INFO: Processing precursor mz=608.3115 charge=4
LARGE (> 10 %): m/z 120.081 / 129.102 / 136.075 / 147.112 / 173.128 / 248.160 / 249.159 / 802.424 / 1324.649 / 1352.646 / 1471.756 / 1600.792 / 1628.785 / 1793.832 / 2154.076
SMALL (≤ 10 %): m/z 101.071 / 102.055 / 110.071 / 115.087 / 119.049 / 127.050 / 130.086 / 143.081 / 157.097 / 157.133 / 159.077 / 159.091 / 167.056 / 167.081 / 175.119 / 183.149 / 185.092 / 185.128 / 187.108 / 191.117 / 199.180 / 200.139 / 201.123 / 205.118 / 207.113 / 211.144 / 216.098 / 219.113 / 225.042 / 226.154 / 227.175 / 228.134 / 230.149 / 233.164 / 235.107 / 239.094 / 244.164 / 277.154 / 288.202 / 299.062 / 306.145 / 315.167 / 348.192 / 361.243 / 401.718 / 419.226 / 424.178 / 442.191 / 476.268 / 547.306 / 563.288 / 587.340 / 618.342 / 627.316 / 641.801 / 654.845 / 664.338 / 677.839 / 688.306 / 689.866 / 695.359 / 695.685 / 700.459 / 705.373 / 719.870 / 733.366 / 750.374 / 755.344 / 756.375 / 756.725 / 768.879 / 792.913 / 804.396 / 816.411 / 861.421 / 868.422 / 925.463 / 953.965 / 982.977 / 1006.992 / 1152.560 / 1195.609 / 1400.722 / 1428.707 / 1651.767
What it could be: not identified

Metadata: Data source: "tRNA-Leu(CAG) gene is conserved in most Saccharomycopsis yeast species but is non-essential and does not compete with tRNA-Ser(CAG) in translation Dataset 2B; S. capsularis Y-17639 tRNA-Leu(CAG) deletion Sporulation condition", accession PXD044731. Material from Saccharomycopsis capsularis was analysed. Sample conditions: strain: NRRL Y-17639; genotype: tRNA-Leu(CAG) deletion; material: cells; treatment: sporulation condition; medium: YM agar; time: 24 days at 25 °C. Protease for the digest: trypsin. Instrument used: Q Exactive. Charge deconvolution was applied to those fragments whose charge was readable.